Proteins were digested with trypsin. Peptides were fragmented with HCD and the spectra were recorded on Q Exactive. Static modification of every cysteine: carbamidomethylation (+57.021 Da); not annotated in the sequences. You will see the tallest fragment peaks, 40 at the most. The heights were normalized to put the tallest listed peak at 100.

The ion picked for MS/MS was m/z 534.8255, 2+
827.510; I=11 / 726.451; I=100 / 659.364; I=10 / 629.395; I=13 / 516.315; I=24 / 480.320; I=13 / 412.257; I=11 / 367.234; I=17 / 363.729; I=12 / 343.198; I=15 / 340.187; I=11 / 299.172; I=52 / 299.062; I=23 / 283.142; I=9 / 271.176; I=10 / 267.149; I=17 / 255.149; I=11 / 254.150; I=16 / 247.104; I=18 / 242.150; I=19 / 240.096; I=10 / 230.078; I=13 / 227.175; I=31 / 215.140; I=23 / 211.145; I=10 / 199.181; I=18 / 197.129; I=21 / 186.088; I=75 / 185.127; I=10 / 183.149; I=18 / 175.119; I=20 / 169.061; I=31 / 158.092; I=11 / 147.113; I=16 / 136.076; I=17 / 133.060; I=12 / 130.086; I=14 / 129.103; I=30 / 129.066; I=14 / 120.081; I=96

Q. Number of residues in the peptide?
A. Peptide length = 10 residues.

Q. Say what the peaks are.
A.
* 175.119 = y1
* 516.315 = y4
* 629.395 = y5
* 726.451 = y6
* 363.729 = y6(2+)
* 129.066 = b2
* 242.150 = b3
* 343.198 = b4
* 158.092 = y1-NH3
* 271.176 = y2-NH3
* 340.187 = internal-PIE

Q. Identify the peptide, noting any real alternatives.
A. AGLTPIEVLR (99%)

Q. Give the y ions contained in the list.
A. y1, y4, y5 and y6.

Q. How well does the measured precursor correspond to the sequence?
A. Calculation gives m/z 534.8242, hence an error of +2.4 ppm.